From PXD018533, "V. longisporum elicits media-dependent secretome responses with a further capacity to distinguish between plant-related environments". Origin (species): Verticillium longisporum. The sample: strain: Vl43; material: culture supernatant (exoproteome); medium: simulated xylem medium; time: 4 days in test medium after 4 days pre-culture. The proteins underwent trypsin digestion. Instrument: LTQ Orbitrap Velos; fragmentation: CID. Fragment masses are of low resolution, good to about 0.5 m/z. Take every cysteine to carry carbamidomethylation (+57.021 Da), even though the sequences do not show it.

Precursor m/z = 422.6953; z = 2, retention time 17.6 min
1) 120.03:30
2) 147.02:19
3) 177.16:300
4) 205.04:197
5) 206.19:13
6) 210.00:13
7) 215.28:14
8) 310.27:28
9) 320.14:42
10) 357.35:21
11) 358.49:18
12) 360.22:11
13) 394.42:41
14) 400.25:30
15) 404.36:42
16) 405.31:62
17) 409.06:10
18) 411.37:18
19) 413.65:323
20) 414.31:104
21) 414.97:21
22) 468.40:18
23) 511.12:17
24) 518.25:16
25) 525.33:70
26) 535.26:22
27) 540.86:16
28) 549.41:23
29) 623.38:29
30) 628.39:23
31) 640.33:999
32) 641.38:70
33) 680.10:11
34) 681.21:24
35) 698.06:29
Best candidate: GFDNTYK (0.99)
Modifications: none; Precursor error: -0.3 ppm; Intensity explained: 78%; Bonds covered: 3 of 6; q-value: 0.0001; Neutral mass: 843.376 Da; Order not shown by the fragments: G1-F2, N4-T5, Y6-K7
Peak identities: y_2 = 310.27; y_4 = 525.33; y_5 = 640.33; b_2 = 205.04; b_3 = 320.14; b_5 = 535.26; y_5-NH3 = 623.38; b_6-NH3 = 681.21; a_2 = 177.16; prec-H2O++ = 413.65; immonium F = 120.03; y_5 isotope = 641.38